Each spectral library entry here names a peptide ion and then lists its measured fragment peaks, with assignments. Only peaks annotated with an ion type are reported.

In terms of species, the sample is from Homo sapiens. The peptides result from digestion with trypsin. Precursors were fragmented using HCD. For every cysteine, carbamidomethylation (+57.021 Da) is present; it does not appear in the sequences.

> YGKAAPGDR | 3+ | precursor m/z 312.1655
> 112.088 (5) imm. R-NH3
> 136.076 (100) imm. Y
> 141.103 (3) internal AP-CO
> 155.083 (2) internal PG
> 158.093 (8) y1-NH3
> 169.098 (4) internal AP
> 175.120 (52) y1
> 186.125 (14) internal GK
> 200.140 (3) internal KA
> 222.615 (39) y4²⁺
> 257.162 (3) internal GKA
> 270.110 (3) internal PGD
> 273.121 (3) y2-NH3
> 290.147 (5) y2
> 328.200 (6) internal GKAA
> 330.142 (3) y3-NH3
> 332.162 (5) b3-NH3
> 347.169 (47) y3
> 349.188 (2) b3
> 386.212 (3) y8²⁺
> 402.216 (5) b4-H2O
> 403.199 (5) b4-NH3
> 420.226 (7) b4
> 427.195 (6) y4-NH3
> 444.222 (38) y4
> 491.264 (6) b5
> 515.260 (8) y5
> 586.297 (19) y6
Confidence: secure, 99%

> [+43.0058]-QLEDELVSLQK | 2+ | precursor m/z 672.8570
> 101.071 (19) imm. Q
> 130.086 (8) y1-NH3
> 144.077 (37) a1
> 147.113 (15) y1
> 172.072 (100) b1
> 242.149 (7) internal LQ
> 243.135 (6) internal LE
> 245.077 (15) internal ED
> 257.161 (7) a2
> 258.145 (20) y2-NH3
> 268.130 (14) b2-NH3
> 275.171 (19) y2
> 285.156 (19) b2
> 358.161 (16) internal LED
> 388.255 (11) y3
> 397.173 (13) b3-NH3
> 457.230 (8) internal DELV
> 475.288 (41) y4
> 487.203 (13) internal LEDE
> 529.227 (8) b4
> 574.356 (22) y5
> 658.267 (5) b5
> 687.443 (10) y6
> 931.508 (26) y8
> 1042.551 (6) y9-H2O
> 1060.557 (12) y9
> 1173.636 (10) y10
Confidence: secure, 99%

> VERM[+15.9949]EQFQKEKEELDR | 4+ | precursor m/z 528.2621
> 101.072 (43) imm. Q
> 102.056 (45) imm. E
> 112.088 (10) imm. R-NH3
> 120.081 (99) imm. F
> 158.092 (9) y1-NH3
> 175.119 (100) y1
> 201.124 (9) a2
> 290.146 (14) y2
> 403.230 (25) y3
> 512.263 (7) prec-CH4SO⁴⁺
> 515.257 (10) y8-NH3²⁺
> 523.778 (7) y8²⁺
> 532.266 (12) y4
> 579.300 (10) y9-NH3²⁺
> 661.311 (44) y5
> 789.407 (13) y6
> 901.427 (10) y7-NH3
> 918.450 (12) y7
> 1046.537 (12) y8
Confidence: secure, 99%

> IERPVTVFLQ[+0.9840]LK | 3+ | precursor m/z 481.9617
> 120.083 (98) imm. F
> 129.104 (20) y1-H2O
> 130.088 (12) y1-NH3
> 147.115 (18) y1
> 243.137 (21) b2
> 260.200 (57) y2
> 371.236 (19) y3-H2O
> 389.245 (19) y3
> 390.207 (20) internal FLQ[+0.9840]
> 502.335 (30) y4
> 595.371 (29) b5
> 649.402 (100) y5
> 678.406 (26) b6-H2O
> 696.405 (94) b6
> 748.468 (23) y6
> 1312.772 (17) y11-H2O
Confidence: secure, 99%